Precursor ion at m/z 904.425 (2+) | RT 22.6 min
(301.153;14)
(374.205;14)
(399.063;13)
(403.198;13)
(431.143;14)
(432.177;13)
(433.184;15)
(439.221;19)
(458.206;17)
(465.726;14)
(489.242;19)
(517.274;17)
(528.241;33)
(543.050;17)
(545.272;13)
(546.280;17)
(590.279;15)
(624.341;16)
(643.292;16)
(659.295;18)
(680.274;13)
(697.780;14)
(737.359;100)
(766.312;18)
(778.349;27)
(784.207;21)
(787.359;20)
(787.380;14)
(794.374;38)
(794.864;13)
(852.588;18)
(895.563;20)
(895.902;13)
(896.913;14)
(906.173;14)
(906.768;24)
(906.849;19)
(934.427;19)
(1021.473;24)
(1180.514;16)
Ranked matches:
- YGNPINQSGVGMTGEAGR, confident
Mods: none
Intensity explained: 45%
Backbone bonds with an ion: 9 of 17
Protein match: Dehydrin DHN3 (DHN, A0A1S2Z0P8)
Neutral mass: 1806.835 Da
Termini: one end was not made by the enzyme
Order not shown by the fragments: Y1-G2, P4-I5, N6-Q7, G11-M12, G14-R18
Labelled peaks: 439.221 (y9²⁺), 489.242 (y5), 517.274 (a5), 528.241 (b5-NH3), 545.272 (b5), 590.279 (y6), 737.359 (y15²⁺), 778.349 (y8), 787.380 (b7), 794.374 (y16²⁺), 895.902 (precursor-NH3²⁺), 934.427 (y10), 1021.473 (y11)

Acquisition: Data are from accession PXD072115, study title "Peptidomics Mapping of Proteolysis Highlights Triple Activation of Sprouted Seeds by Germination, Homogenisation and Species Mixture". Endogenous peptides loaded on EvoTips; EvoSep One 30 samples-per-day method on a C18 Endurance column (15 cm), 44 min gradient; timsTOF Pro positive mode with TIMS and PASEF data-dependent acquisition, m/z 100-1700. The mass spectrometer was timsTOF Pro.